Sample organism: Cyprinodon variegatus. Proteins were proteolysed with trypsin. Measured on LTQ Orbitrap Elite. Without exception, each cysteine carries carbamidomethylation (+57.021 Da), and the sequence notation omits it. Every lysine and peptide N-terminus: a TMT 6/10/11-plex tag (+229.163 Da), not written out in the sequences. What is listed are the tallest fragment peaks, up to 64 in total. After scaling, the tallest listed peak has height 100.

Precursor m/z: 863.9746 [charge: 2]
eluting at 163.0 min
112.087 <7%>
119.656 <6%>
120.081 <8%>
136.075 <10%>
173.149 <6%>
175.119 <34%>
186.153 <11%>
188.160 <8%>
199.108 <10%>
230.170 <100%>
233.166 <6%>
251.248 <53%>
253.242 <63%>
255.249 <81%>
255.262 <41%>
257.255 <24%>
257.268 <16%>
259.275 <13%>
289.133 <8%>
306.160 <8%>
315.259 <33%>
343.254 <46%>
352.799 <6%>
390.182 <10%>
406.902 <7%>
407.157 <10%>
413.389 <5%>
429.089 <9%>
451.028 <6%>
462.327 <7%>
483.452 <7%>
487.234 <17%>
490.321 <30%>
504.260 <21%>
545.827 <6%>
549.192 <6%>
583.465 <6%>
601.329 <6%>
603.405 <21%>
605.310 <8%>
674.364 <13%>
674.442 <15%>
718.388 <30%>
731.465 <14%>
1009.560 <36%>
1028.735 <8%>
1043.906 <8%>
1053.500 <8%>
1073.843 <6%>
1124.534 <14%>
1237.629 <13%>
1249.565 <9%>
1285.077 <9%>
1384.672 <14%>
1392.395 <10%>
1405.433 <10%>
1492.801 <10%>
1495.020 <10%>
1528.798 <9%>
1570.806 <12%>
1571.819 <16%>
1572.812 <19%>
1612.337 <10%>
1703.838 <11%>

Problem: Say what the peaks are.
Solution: y1+ +R 175.119, y2+ +M 306.160, y4+ +PT 504.260, y5+ +T 605.310, y6+ +L 718.388, y9+ +GYD 1053.500, y10+ +A 1124.534, y11+ +L 1237.629, y12+ +F 1384.672, b1+ +L 343.254, b2+ +F 490.321, b3+ +L 603.405, b4+ +A 674.442, b5+ +G 731.465, b7+ +YD 1009.560, y2-NH3+ 289.133, y3-NH3+ 390.182, y4-NH3+ 487.234, a1+ 315.259, a2+ 462.327, internal-AGYD 407.157, imm R-NH3 112.087, imm F 120.081, imm Y 136.075, tag ion 230.170

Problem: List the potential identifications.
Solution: LFLAGYDLTPTMR (confidence 0.99)

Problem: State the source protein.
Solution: VPS26, retromer complex component B (A0A3Q2CAP7), residues 248 to 260 (shared; other genes: 1).

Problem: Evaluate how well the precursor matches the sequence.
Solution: Against the calculated m/z of 863.9736, the error is +1.1 ppm.

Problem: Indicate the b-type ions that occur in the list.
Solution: b1, b2, b3, b4, b5 and b7.